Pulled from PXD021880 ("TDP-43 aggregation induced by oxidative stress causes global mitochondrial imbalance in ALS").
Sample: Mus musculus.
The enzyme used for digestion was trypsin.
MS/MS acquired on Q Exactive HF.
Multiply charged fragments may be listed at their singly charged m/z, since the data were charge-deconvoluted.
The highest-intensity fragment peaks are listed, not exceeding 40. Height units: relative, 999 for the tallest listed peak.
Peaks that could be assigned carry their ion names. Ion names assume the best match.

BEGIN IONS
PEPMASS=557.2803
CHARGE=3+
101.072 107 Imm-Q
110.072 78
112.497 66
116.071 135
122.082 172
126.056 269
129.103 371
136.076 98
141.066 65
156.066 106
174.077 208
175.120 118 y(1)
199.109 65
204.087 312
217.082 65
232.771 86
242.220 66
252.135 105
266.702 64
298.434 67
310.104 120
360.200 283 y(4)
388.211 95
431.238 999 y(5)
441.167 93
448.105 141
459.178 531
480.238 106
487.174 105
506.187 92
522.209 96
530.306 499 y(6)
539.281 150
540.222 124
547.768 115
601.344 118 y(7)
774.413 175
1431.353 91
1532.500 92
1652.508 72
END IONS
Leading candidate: KGPQEADQGGTAVAAGGR - 90%
Calculated monoisotopic mass: 1668.8180 Da; Bonds covered: 5 of 17; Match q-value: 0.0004; From protein: Chromosome transmission fidelity protein 18 homolog (Chtf18, Q8BIW9); Location: 450-467; Organism: Mus musculus; Measured neutral mass: 1668.819 Da